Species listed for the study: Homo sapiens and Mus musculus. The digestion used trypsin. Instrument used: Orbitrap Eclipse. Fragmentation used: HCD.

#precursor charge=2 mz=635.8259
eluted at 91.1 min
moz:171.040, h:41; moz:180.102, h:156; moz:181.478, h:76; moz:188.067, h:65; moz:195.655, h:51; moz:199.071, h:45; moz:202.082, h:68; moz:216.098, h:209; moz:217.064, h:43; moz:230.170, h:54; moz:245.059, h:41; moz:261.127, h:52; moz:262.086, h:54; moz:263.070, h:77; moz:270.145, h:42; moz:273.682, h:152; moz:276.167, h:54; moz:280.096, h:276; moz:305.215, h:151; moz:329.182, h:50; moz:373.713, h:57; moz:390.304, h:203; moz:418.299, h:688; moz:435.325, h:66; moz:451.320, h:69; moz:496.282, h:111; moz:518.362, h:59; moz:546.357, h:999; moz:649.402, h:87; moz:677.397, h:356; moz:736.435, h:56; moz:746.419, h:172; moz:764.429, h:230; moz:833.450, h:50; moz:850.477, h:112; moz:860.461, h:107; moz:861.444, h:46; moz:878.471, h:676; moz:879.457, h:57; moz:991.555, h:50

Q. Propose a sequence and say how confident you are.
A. (tmtpro)-IQMSNLM(ox)N
Estimated probability: 99%
Alternatives: none in contention

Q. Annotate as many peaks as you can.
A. 202.082 internal SN, 216.098 y2-CH4SO, 261.127 internal LM(ox), 262.086 y2-H2O, 263.070 y2-NH3, 280.096 y2, 305.215 whole tag, 329.182 y3-CH4SO, 390.304 a1, 418.299 b1, 518.362 a2, 546.357 b2, 649.402 a3, 677.397 b3, 736.435 a4, 746.419 b4-H2O, 764.429 b4, 850.477 a5, 860.461 b5-H2O, 861.444 b5-NH3, 878.471 b5, 991.555 b6

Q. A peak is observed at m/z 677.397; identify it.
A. The peak at m/z 677.397 belongs to b3, i.e. the first 3 residues (IQM), charge 1+.

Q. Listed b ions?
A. b1, b2, b3, b4, b5 and b6.

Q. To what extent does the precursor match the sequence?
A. The theoretical m/z is 635.8264, which gives an error of -0.7 ppm.